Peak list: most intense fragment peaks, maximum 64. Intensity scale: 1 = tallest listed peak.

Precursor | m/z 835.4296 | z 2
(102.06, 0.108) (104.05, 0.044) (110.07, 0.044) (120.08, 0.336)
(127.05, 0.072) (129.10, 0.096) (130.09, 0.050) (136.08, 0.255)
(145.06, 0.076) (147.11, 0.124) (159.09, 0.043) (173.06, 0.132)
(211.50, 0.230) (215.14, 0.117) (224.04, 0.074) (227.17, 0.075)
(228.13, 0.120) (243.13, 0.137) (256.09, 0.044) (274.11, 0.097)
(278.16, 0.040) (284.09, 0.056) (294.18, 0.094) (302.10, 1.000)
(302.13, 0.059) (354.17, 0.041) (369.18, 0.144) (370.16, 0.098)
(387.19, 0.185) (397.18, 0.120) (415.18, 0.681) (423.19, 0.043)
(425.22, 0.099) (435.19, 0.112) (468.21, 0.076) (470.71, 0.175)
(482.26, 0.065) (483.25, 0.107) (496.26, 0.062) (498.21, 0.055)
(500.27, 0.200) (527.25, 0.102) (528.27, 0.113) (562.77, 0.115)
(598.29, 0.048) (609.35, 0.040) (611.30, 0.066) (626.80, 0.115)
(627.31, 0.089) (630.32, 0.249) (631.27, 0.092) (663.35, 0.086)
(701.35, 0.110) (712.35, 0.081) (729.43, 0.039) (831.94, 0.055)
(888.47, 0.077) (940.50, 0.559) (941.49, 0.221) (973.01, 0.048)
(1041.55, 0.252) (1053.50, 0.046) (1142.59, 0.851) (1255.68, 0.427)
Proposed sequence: N(deam)GELLTTPAYLAFMK
Confidence: very strong
Theoretical neutral mass: 1668.8433 Da | Precursor error: +0.8 ppm | Matched intensity: 67% | Backbone bonds with an ion: 11 of 14 | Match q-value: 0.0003 | Taxon: Bacillus subtilis | Measured neutral mass: 1668.845 Da | Order not shown by the fragments: N1-G2, P8-Y10
Labelled peaks: 302.10 b3, 1142.59 y10, 415.18 b4, 940.50 y8, 1255.68 y11, 120.08 imm. F, 136.08 imm. Y, 1041.55 y9, 500.27 a5, 387.19 a4, 243.13 int. EL, 173.06 b2, 147.11 y1, 397.18 b4-H2O, 215.14 int. LT, 528.27 b5, 102.06 imm. E, 425.22 y3, 274.11 a3, 129.10 y1-H2O, 712.35 b7-H2O, 145.06 a2, 227.17 int. LL, 611.30 b6-H2O, 496.26 y4, 284.09 b3-H2O, 130.09 y1-NH3, 104.05 imm. M, 278.16 y2, 609.35 y5

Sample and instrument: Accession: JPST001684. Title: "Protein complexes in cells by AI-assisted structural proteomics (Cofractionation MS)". The sample derives from Bacillus subtilis subsp. subtilis str. 168. Digestion enzyme: trypsin. Acquisition instrument: Q Exactive.